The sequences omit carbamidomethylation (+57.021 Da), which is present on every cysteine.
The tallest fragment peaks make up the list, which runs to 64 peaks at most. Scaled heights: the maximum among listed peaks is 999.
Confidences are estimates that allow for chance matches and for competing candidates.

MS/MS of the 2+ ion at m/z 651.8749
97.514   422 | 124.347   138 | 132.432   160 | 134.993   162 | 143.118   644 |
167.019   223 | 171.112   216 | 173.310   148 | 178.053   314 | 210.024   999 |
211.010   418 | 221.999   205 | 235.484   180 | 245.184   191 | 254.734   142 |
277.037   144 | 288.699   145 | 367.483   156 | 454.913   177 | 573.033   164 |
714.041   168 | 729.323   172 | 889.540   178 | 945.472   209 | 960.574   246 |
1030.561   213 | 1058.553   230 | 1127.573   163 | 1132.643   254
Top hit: GLGDAFDRLLLL
Chance of being right: 0.85
Next best: other, probability 0.15
PTMs: none | Monoisotopic mass: 1301.7343 Da | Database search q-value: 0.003 | Neutral mass: 1301.735 Da
Peaks accounted for: 143.118 (a2+), 1132.643 (y10+), 960.574 (y8+), 1058.553 (b10+), 171.112 (b2+), 1030.561 (a10+), 945.472 (b9+), 245.184 (y2+), 889.540 (y7+)

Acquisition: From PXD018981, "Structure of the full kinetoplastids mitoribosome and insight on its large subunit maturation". Species in the dataset: Leishmania tarentolae and Trypanosoma cruzi cruzi. Protease used: trypsin. The mass spectrometer used for acquisition was Q Exactive.